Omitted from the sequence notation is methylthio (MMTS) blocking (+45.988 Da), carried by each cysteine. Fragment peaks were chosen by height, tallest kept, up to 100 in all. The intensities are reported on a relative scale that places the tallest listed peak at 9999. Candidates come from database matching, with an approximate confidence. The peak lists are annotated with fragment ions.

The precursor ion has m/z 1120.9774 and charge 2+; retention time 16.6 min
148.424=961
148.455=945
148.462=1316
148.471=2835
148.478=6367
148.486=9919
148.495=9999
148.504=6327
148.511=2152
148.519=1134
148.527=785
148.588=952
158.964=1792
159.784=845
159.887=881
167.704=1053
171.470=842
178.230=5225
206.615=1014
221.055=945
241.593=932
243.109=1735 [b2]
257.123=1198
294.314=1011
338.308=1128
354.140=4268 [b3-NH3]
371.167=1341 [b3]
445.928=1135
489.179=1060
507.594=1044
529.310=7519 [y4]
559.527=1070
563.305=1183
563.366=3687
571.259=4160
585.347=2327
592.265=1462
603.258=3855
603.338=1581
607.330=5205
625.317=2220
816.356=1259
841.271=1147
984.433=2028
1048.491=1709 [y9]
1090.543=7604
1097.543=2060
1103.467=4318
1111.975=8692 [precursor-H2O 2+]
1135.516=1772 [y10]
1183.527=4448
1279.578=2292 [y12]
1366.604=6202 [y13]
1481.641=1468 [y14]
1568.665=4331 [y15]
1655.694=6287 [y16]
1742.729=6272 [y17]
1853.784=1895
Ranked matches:
  QNQQSSSDSGSSSTSEDERPK	0.99
PTMs: none
Elemental formula: C84H137N29O43
Monoisotopic mass: 2239.9425 Da
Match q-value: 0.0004
Order not fixed by the main ion series: Q1-N2, G10-S11, S13-D17, E18-K21

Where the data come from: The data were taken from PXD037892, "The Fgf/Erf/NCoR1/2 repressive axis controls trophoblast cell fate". Species of origin: Mus musculus. The study asks how Fgf/Erk signalling inhibition in mouse trophoblast stem cells turns the repressor Erf into a partner of the NCoR1/2 co-repressor complex to drive differentiation. Flag-tagged Erf or Tbl1x was pulled down from nuclear extracts of PD0325901-treated cells and interactors were identified by mass spectrometry. These two runs are Tbl1x-3xFlag pull-downs after PD treatment. Conditions of this sample: strain: TSGFP trophoblast stem cell line; material: trophoblast stem cells; genotype: Tbl1x-3xFlag overexpression; treatment: PD0325901; dose: 3 µM; extract: anti-FLAG co-immunoprecipitation of nuclear extract, on-bead digest; method: Orbitrap Fusion Lumos. The protein sample was treated with trypsin for digestion. MS2 fragmentation method: HCD.